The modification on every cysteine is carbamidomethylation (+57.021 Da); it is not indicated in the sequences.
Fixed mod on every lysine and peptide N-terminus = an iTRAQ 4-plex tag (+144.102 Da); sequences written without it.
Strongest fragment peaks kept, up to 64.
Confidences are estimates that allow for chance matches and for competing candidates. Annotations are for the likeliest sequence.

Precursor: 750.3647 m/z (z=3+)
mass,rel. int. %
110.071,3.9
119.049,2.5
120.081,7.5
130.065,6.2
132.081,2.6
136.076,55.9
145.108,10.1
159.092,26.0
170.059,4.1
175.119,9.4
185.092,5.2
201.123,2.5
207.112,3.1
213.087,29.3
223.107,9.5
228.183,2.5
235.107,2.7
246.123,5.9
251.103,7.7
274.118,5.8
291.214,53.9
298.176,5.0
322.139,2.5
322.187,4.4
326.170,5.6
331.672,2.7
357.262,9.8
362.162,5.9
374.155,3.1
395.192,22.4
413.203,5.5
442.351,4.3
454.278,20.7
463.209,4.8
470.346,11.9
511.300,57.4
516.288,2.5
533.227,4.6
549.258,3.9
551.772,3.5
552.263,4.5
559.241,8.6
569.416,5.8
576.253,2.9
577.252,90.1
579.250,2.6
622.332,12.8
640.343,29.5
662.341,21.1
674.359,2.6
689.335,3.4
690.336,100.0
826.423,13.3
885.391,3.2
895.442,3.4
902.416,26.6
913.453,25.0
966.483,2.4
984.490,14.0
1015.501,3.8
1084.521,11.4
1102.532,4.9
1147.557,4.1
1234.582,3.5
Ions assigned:
| m/z | ion |
|---|---|
| 291.214 | y1 +K |
| 454.278 | y2 +Y |
| 511.300 | y3 +G |
| 640.343 | y4 +E |
| 826.423 | y5 +W |
| 913.453 | y6 +S |
| 984.490 | y7 +A |
| 1147.557 | y8 +Y |
| 1234.582 | y9 +S |
| 362.162 | b2 +GC |
| 463.209 | b3 +T |
| 577.252 | b4 +N |
| 690.336 | b5 +I |
| 902.416 | b7 +PD |
| 1015.501 | b8 +I |
| 1102.532 | b9 +S |
| 622.332 | y4-H2O |
| 895.442 | y6-H2O |
| 966.483 | y7-H2O |
| 559.241 | b4-H2O |
| 885.391 | b7-NH3 |
| 1084.521 | b9-H2O |
| 549.258 | a4 |
| 662.341 | a5 |
| 185.092 | int PD-CO |
| 201.123 | int IS |
| 207.112 | int YA-CO |
| 213.087 | int PD |
| 223.107 | int SY-CO |
| 235.107 | int YA |
| 246.123 | int SW-CO |
| 251.103 | int SY |
| 274.118 | int SW |
| 322.139 | int SYA |
| 326.170 | int IPD |
| 413.203 | int PDIS |
| 136.076 | imm(Y) |
| 159.092 | imm(W) |
| 145.108 | whole tag |
Putative IDs:
#1 GCTNIPDISYASWEGYK - 99%
PTMs: only the fixed ones
Error: +0.4 ppm
Share of listed intensity explained: 84%
Bond coverage: 14 of 16
Protein: Zona pellucida sperm-binding protein 3 receptor (Zp3r, Q60736)
Residues: 282-298
Neutral mass: 2248.072 Da
Residues whose order the peaks leave open: G1-C2, P6-D7

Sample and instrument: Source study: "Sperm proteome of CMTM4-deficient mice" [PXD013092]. Sample organism: Mus musculus. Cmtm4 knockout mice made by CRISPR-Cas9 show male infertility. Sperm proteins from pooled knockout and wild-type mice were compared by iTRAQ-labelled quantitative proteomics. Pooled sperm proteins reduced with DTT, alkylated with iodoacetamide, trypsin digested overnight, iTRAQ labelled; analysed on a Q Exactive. Conditions of this sample: material: sperm; itraq mix: Cmtm4 knockout and wild type. Enzyme used for proteolysis: trypsin. Acquired on Q Exactive.